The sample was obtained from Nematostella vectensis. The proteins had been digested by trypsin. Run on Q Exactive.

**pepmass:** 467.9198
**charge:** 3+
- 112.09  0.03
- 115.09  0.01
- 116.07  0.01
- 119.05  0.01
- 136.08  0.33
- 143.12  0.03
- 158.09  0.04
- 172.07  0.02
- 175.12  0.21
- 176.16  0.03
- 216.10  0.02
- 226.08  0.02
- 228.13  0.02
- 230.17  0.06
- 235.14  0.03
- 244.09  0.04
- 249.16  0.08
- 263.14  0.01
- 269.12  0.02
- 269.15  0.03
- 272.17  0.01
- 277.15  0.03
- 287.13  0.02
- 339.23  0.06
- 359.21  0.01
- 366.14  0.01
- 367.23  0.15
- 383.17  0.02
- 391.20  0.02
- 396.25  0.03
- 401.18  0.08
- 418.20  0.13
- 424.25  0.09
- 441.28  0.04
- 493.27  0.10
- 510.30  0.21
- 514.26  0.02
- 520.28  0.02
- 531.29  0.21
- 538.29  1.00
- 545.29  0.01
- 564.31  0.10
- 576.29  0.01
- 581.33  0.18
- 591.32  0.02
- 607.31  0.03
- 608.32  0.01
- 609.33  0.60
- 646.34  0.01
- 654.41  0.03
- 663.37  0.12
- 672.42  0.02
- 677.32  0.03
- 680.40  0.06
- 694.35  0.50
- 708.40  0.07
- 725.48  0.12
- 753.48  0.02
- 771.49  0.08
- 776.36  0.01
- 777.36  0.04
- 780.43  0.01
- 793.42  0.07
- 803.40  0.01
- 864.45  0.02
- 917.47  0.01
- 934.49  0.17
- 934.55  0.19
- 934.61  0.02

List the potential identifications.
{"(tmt)-HGNAVYLNER": "firm, 99%"}

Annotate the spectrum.
imm(R-NH3)	112.09
imm(Y)	136.08
y1-NH3	158.09
internal GN	172.07
y1	175.12
internal NE-CO	216.10
internal NE-H2O	226.08
internal LN	228.13
cleaved tag	230.17
internal VY-CO	235.14
internal NE	244.09
internal YL-CO	249.16
internal VY	263.14
internal YL	277.15
y2-NH3	287.13
a1	339.23
b1	367.23
internal YLN	391.20
a2	396.25
y3-NH3	401.18
y3	418.20
b2	424.25
a3	510.30
y4-NH3	514.26
b3-H2O	520.28
y4	531.29
b3	538.29
a4	581.33
b4-H2O	591.32
b4	609.33
y5-NH3	677.32
a5	680.40
y5	694.35
b5	708.40
y6	793.42
y7	864.45

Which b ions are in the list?
b1, b2, b3, b4 and b5.

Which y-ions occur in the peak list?
y1, y3, y4, y5, y6 and y7.

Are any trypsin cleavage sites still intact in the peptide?
Zero missed sites.